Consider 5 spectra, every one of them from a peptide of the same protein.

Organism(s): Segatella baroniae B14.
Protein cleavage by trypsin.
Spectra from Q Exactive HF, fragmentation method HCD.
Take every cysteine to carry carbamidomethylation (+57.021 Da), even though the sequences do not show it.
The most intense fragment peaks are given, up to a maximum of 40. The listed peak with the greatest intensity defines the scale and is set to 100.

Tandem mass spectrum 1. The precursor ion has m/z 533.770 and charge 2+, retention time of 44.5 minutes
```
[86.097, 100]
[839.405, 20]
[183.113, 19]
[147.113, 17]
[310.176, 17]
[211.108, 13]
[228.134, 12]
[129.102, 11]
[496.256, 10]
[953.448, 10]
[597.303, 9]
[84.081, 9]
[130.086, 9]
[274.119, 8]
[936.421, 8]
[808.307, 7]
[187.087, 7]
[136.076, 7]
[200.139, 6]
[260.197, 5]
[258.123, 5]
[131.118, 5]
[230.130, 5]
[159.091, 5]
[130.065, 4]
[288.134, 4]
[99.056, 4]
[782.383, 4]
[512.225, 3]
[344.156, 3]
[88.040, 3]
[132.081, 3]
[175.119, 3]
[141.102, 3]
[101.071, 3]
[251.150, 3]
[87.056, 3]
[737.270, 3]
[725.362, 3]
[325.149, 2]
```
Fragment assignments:
- 86.097: imm(L/I)
- 839.405: y7
- 147.113: y1
- 310.176: y2
- 211.108: b2-NH3
- 228.134: b2
- 129.102: y1-H2O
- 496.256: y3
- 953.448: y8
- 597.303: y4
- 84.081: imm(K-NH3)
- 130.086: y1-NH3
- 936.421: y8-NH3
- 136.076: imm(Y)
- 200.139: a2
- 159.091: imm(W)
- 288.134: int(TW)
- 782.383: y6
- 344.156: int(GGQT)
- 101.071: imm(Q)
- 87.056: imm(N)
- 725.362: y5
- 325.149: b4-NH3
Top candidate: LNGGQTWYK
Assignment confidence: 99%

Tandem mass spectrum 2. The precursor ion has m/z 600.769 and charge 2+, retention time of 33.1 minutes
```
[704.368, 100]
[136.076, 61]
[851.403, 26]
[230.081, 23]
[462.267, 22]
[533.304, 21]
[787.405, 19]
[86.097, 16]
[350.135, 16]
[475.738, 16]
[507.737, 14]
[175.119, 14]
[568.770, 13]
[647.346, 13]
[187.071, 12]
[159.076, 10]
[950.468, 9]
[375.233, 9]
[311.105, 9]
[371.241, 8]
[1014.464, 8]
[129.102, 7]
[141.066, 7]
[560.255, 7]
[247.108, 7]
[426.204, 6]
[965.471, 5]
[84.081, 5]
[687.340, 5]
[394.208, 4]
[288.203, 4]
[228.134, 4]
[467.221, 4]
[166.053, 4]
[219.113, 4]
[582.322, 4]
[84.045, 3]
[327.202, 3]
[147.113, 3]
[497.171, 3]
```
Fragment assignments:
- 704.368: y7
- 136.076: imm(Y)
- 851.403: y8
- 462.267: y4
- 533.304: y5
- 787.405: y8-CH4SO
- 86.097: imm(L/I)
- 350.135: b3
- 475.738: y9-CH4SO++
- 507.737: y9++
- 175.119: y1
- 568.770: parent-CH4SO++
- 647.346: y6
- 187.071: b2
- 159.076: a2
- 950.468: y9-CH4SO
- 375.233: y3
- 311.105: int(YM[Oxidation])
- 1014.464: y9
- 426.204: y8++
- 687.340: y7-NH3
- 394.208: y8-CH4SO++
- 288.203: y2
- 84.045: imm(E-H2O)
- 497.171: b4
Top candidate: GEYM[Oxidation]GNASSLR
Assignment confidence: 99%

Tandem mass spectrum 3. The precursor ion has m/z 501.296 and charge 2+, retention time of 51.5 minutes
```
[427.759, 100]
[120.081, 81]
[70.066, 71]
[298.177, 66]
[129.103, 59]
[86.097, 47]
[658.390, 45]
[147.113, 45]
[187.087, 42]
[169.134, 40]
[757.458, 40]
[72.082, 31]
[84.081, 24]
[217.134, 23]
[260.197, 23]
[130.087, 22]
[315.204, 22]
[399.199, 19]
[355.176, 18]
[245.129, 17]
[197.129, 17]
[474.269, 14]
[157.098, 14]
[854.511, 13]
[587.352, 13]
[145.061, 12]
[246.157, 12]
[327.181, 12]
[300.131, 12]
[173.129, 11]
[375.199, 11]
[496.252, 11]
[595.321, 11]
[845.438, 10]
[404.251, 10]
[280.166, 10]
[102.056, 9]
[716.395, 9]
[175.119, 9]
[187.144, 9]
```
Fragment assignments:
- 427.759: y8++
- 120.081: imm(F)
- 70.066: imm(P)
- 129.103: y1-H2O
- 86.097: imm(L/I)
- 658.390: y6
- 147.113: y1
- 169.134: int(PV-CO)
- 757.458: y7
- 72.082: imm(V)
- 84.081: imm(K-NH3)
- 217.134: a2
- 260.197: y2
- 130.087: y1-NH3
- 399.199: int(VNNA)
- 245.129: b2
- 197.129: int(PV)
- 854.511: y8
- 300.131: int(NNA)
- 496.252: int(PVNNA)
- 595.321: int(PVNNAV)
Top candidate: FPVNNAVIK
Assignment confidence: 90%

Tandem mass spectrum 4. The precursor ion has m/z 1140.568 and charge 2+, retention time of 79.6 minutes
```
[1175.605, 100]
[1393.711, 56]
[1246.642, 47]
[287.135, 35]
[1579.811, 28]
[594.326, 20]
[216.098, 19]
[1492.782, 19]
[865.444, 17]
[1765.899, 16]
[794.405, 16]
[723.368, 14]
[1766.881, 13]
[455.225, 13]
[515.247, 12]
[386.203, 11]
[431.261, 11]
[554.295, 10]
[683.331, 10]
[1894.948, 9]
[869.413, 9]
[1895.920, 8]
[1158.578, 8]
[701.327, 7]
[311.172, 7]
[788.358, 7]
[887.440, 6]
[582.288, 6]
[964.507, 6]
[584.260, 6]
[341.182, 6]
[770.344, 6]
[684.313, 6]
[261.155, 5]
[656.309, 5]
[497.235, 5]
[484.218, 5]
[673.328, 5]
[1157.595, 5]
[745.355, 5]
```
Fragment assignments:
- 1175.605: y11
- 1393.711: y13
- 1246.642: y12
- 287.135: b3
- 1579.811: y15
- 594.326: y5
- 216.098: b2
- 1492.782: y14
- 865.444: y8
- 1765.899: y16
- 794.405: y7
- 723.368: y6
- 515.247: b5
- 386.203: b4
- 431.261: y4
- 1894.948: y17
- 869.413: b8-H2O
- 1158.578: y11-NH3
- 701.327: b6
- 311.172: int(PNV)
- 788.358: b7
- 582.288: int(PNVAAE)
- 964.507: y9
- 770.344: b7-H2O
- 261.155: y2
- 497.235: b5-H2O
- 673.328: a6
- 1157.595: y11-H2O
Top candidate: TNAVEWSVFAPNVAAEYGLNK
Assignment confidence: 99%

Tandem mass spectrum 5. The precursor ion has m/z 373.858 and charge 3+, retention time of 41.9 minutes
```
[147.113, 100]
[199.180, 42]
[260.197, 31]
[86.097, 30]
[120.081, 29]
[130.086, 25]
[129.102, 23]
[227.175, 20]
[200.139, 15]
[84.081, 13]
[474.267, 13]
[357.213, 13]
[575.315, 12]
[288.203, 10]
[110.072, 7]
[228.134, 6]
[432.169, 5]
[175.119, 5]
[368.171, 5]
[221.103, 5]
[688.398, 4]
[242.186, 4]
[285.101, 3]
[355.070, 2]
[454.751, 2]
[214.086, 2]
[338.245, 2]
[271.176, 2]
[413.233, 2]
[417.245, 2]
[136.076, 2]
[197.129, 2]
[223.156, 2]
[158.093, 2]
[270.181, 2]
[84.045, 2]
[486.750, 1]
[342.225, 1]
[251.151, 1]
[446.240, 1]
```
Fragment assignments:
- 86.097: imm(L/I)
- 120.081: imm(F)
- 474.267: y4
- 575.315: y5
- 288.203: y2
- 110.072: imm(H)
- 432.169: b3
- 175.119: y1
- 368.171: b3-CH4SO
- 688.398: y6
- 454.751: y8-CH4SO++
- 271.176: y2-NH3
- 413.233: y7++
- 417.245: y3
- 158.093: y1-NH3
- 84.045: imm(E-H2O)
- 486.750: y8++
Top candidate: FM[Oxidation]HITGELR
Assignment confidence: 99%

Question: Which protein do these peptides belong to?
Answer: OmpA-like domain-containing protein (PBR_0492, D8DSZ8).

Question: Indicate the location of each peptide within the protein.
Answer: TNAVEWSVFAPNVAAEYGLNK (5-25), FMHITGELR (48-56), FPVNNAVIK (222-230), GEYMGNASSLR (231-241), LNGGQTWYK (348-356).

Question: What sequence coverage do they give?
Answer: Covered residues: 59/378 (16%).